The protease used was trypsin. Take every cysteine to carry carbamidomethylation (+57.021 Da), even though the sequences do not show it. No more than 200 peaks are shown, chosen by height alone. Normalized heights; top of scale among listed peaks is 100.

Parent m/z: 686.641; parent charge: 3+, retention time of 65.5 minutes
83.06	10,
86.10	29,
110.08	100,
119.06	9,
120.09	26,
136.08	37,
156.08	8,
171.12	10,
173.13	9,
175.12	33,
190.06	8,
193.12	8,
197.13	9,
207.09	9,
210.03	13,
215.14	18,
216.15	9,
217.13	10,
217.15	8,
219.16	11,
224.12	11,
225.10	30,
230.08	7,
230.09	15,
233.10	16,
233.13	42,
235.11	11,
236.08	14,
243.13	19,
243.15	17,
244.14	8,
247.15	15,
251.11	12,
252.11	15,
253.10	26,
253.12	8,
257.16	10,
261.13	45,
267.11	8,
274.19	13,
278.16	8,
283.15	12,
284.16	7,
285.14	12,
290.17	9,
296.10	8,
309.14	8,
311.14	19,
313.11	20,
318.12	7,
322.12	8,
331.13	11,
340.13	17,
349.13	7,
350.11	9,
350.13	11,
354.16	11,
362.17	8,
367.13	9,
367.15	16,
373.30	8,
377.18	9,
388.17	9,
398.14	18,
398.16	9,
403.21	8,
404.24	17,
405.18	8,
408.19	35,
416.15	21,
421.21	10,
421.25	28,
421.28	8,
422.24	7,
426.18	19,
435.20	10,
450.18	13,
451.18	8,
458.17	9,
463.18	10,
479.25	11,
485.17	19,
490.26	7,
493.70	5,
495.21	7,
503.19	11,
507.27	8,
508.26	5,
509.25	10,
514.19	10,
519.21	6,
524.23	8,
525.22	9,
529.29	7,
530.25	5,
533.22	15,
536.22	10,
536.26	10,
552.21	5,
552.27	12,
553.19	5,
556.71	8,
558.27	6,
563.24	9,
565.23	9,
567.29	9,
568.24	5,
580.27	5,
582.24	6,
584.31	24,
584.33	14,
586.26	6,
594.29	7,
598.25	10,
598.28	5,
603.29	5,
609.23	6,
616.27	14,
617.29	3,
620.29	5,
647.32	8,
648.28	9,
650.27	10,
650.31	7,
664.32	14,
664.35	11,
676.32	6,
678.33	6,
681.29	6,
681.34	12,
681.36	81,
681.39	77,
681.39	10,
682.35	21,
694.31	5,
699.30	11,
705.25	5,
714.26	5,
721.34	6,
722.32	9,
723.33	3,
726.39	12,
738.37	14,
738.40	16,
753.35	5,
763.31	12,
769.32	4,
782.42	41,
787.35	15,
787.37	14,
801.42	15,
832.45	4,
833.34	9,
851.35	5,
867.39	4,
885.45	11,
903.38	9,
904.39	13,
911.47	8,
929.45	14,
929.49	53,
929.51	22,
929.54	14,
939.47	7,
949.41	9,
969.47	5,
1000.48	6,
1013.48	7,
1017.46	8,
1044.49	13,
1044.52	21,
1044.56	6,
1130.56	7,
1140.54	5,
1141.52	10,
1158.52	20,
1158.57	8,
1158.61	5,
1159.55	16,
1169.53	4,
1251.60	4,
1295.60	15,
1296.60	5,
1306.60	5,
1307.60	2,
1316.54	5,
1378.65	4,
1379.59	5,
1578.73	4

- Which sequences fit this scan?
  YDHSLM(+15.99)HNDFTPYFVR
Est. probability: 99%

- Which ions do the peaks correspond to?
  175.12: y(1), 274.19: y(2), 421.25: y(3), 584.31: y(4), 681.36: y(5), 782.42: y(6), 929.49: y(7), 1044.52: y(8), 1158.52: y(9), 1295.60: y(10), 416.15: b(3), 503.19: b(4), 616.27: b(5), 763.31: b(6), 565.23: b(9)++, 257.16: y(2)-NH3, 404.24: y(3)-NH3, 567.29: y(4)-NH3, 284.16: y(4)-NH3++, 664.35: y(5)-NH3, 911.47: y(7)-H2O, 1140.54: y(9)-H2O, 1141.52: y(9)-NH3, 1378.65: y(11)-CH4SO, 398.14: b(3)-H2O, 485.17: b(4)-H2O, 598.25: b(5)-H2O, 699.30: b(6)-CH4SO, 556.71: b(9)-NH3++, 136.08: a(1), 251.11: a(2), 388.17: a(3), 340.13: internal-DHS, 362.17: internal-TPY, 367.13: internal-HND, 408.19: internal-PYF, 617.29: b(5) isotope, 1296.60: y(10) isotope

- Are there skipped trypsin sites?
  Missed sites: 0.

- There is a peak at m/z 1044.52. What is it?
  The peak at m/z 1044.52 belongs to y(8), i.e. the last 8 residues (DFTPYFVR), charge 1+.

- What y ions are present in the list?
  y1, y2, y3, y4, y5, y6, y7, y8, y9 and y10.

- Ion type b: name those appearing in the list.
  b3, b4, b5, b6 and b9.